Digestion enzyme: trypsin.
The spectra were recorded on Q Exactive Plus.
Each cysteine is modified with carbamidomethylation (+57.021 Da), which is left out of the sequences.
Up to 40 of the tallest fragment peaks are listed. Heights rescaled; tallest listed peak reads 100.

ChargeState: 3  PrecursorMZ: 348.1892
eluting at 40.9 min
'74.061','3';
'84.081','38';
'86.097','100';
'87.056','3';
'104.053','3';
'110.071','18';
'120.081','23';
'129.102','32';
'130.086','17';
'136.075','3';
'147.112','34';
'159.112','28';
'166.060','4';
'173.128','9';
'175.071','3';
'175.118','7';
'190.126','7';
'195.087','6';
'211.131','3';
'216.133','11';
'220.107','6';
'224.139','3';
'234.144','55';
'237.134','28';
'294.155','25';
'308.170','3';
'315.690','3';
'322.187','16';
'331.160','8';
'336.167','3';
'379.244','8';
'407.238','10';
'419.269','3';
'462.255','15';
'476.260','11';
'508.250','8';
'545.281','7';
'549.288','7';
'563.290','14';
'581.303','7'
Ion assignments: 86.097 [immonium L/I] | 234.144 [y2] | 84.081 [immonium K-NH3] | 147.112 [y1] | 129.102 [y1-H2O] | 237.134 [b2] | 294.155 [b3] | 110.071 [immonium H] | 130.086 [y1-NH3] | 462.255 [y4] | 563.290 [b6-H2O] | 476.260 [b5-H2O] | 216.133 [y2-H2O] | 407.238 [b4] | 379.244 [a4] | 331.160 [y3-H2O] | 581.303 [b6] | 549.288 [y5] | 195.087 [int(HG)] | 308.170 [int(HGL)] | 74.061 [y1^2+] | 175.071 [int(SS)]
Likeliest peptide: VHGLSSLDSK [99%]
Mods: none | Elemental formula: C44H75N13O16 | Calculated monoisotopic mass: 1041.5455 Da | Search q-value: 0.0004 | Protein's organism: Plasmodium berghei | Neutral mass: 1041.546 Da | Residues the ladder does not order: V1-H2, L7-D8